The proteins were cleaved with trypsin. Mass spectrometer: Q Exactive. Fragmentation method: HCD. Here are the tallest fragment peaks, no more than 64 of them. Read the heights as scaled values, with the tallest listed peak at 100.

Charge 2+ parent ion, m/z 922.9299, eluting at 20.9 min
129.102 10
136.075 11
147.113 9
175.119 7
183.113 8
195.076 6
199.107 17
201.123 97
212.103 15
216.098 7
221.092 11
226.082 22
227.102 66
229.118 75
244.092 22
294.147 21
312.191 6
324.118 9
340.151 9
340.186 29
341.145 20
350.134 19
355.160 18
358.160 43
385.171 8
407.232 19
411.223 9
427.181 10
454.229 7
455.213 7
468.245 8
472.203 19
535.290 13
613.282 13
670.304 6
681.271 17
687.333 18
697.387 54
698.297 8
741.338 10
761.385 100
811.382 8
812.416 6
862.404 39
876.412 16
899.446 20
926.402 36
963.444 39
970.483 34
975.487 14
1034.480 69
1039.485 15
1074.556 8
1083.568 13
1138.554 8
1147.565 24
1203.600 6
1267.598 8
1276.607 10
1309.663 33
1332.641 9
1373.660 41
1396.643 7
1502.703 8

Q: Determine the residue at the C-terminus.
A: Lysine, written K.

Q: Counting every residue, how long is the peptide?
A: It contains 16 residues.

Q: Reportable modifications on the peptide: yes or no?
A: The answer is yes: oxidation on M15.

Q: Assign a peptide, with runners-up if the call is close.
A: DLENPEIASDPEQLM(ox)K (confidence 99%)

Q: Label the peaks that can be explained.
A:
m/z 129.10: y1-H2O
m/z 147.11: y1
m/z 199.11: int PE-CO
m/z 201.12: a2
m/z 212.10: int NP
m/z 216.10: int EN-CO
m/z 226.08: int EN-H2O
m/z 227.10: int PE
m/z 229.12: b2
m/z 244.09: int EN
m/z 294.15: y2
m/z 340.15: b3-H2O
m/z 340.19: int PEI
m/z 341.15: int ENP
m/z 355.16: int PEQ
m/z 358.16: b3
m/z 407.23: y3
m/z 411.22: int PEIA
m/z 454.23: int LENP
m/z 468.25: int PEQL
m/z 472.20: b4
m/z 535.29: y4
m/z 613.28: int PEIASD
m/z 670.30: a6
m/z 681.27: b6-NH3
m/z 687.33: y12++
m/z 697.39: y6-CH4SO
m/z 698.30: b6
m/z 761.39: y6
m/z 811.38: b7
m/z 812.42: y7-CH4SO
m/z 876.41: y7
m/z 899.45: y8-CH4SO
m/z 963.44: y8
m/z 970.48: y9-CH4SO
m/z 1034.48: y9
m/z 1083.57: y10-CH4SO
m/z 1147.57: y10
m/z 1276.61: y11
m/z 1309.66: y12-CH4SO
m/z 1373.66: y12